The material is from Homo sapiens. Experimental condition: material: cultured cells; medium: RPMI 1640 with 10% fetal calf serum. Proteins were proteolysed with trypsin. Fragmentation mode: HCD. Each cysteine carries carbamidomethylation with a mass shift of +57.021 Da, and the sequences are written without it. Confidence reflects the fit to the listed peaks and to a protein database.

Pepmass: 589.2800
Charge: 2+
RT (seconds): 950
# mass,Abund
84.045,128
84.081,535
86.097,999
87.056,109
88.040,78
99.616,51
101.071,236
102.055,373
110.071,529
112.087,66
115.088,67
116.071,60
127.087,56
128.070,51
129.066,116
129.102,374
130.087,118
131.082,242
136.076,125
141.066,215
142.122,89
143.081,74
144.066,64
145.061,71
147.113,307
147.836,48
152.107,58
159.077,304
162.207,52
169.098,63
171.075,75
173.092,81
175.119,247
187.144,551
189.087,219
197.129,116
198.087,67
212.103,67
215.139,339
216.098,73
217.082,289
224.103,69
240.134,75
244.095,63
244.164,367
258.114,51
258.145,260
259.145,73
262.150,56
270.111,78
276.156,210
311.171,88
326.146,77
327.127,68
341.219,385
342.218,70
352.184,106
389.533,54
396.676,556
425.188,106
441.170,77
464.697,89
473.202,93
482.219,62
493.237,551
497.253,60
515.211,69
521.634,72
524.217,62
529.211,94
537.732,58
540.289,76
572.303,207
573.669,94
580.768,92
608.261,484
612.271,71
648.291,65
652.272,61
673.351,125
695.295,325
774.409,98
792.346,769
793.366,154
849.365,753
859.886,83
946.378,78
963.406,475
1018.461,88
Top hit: LTNGPSN(+0.98)GSSSR, probability 0.90
Modifications: deamidation on N7
Chemical formula: C45H76N16O21
Calculated monoisotopic mass: 1176.5371 Da
Error: +7.1 ppm
Protein: Pre-mRNA-splicing regulator WTAP (WTAP, Q15007)
Taxon: Homo sapiens
Observed mass: 1176.545 Da
Residues the ladder does not order: L1-T2, G8-S10
Peak annotations: 175.119 (y1) | 262.150 (y2) | 493.237 (y5) | 608.261 (y6) | 695.295 (y7) | 792.346 (y8) | 396.676 (y8 2+) | 849.365 (y9) | 425.188 (y9 2+) | 963.406 (y10) | 215.139 (b2) | 946.378 (y10-NH3) | 473.202 (y10-H2O 2+) | 524.217 (y11-NH3 2+) | 197.129 (b2-H2O) | 311.171 (b3-H2O) | 187.144 (a2) | 580.768 (prec-NH3 2+) | 145.061 (GS internal) | 198.087 (TN-H2O internal) | 216.098 (TN internal) | 86.097 (imm L/I) | 87.056 (imm N) | 112.087 (imm R-NH3)